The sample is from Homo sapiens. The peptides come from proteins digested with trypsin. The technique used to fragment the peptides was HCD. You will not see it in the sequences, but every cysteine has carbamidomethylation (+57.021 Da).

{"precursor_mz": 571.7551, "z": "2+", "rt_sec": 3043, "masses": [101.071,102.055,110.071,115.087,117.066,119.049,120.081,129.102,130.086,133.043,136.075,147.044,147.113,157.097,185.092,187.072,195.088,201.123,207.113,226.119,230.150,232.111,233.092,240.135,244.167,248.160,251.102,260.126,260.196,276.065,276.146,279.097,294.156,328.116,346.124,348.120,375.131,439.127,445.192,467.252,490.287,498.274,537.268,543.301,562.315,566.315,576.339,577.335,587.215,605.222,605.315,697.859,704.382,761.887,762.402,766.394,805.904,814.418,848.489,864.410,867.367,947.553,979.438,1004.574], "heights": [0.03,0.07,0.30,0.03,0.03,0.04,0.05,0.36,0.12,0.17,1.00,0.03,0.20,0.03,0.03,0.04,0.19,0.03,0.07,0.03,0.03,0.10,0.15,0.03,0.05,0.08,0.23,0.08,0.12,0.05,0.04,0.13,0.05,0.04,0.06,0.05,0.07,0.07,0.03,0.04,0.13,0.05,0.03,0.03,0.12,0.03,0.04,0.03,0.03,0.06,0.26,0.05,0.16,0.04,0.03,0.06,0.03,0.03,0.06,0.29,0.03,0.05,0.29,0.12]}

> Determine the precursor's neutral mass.
1141.496 Da, i.e. (m/z − 1.00728) × 2.

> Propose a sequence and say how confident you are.
YDCVDTEIK
Est. probability: 99%

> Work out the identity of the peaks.
147.113 [y1], 260.196 [y2], 490.287 [y4], 605.315 [y5], 704.382 [y6], 864.410 [y7], 979.438 [y8], 279.097 [b2], 439.127 [b3], 129.102 [y1-H2O], 130.086 [y1-NH3], 294.156 [y5-H2O 2+], 251.102 [a2], 276.065 [int. DC], 328.116 [int. DTE-H2O], 346.124 [int. DTE], 375.131 [int. DCV], 445.192 [int. VDTE], 102.055 [imm(E)], 133.043 [imm(C(cam))], 136.075 [imm(Y)]

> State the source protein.
Secernin-1 (SCRN1, Q12765), residues 403 to 411.

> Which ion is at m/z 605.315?
The ion y5 accounts for m/z 605.315: the last 5 residues (DTEIK), charge 1+.